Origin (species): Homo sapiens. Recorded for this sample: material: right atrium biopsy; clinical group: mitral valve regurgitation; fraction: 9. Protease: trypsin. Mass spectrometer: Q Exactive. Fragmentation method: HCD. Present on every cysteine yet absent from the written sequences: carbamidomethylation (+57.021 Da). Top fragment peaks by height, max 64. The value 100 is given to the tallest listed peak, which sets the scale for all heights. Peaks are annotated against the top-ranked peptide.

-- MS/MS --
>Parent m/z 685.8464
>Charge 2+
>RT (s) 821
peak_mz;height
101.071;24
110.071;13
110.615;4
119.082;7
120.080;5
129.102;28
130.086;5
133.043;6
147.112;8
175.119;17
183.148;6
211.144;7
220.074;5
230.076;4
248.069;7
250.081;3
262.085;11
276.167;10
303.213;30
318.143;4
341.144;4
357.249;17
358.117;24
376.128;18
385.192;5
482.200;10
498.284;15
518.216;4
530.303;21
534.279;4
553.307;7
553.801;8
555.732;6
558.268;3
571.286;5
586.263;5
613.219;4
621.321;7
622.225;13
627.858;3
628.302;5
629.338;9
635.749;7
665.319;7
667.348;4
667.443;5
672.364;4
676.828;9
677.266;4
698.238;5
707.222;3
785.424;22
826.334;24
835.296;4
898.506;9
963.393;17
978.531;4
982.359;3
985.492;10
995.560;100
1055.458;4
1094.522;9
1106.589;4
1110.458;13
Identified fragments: 175.119 -> y1 +R, 303.213 -> y2 +K, 629.338 -> y5 +PND, 785.424 -> y7 +VG, 898.506 -> y8 +L, 995.560 -> y9 +P, 498.284 -> y9++, 248.069 -> b2 +CS, 376.128 -> b3 +Q, 586.263 -> b5 +PL, 978.531 -> y9-NH3, 1106.589 -> y10-NH3, 553.307 -> y10-H2O++, 553.801 -> y10-NH3++, 358.117 -> b3-H2O, 133.043 -> a1, 220.074 -> a2, 558.268 -> a5, 183.148 -> internal PL-CO, 211.144 -> internal PL, 230.076 -> internal ND, 101.071 -> imm. Q
Proposed peptide: CSQPLVGPNDKR (confident)
Molecular formula: C56H95N19O19S
Calculated mass: 1369.6772 Da
Cleavages seen: 7 of 11
Protein: Phosphatidylinositol-3-phosphate phosphatase MTMR1 (MTMR1, Q13613)
Organism: Homo sapiens
Measured neutral mass: 1369.678 Da
Stretches of unproven order: C1-S2, V6-G7, P8-D10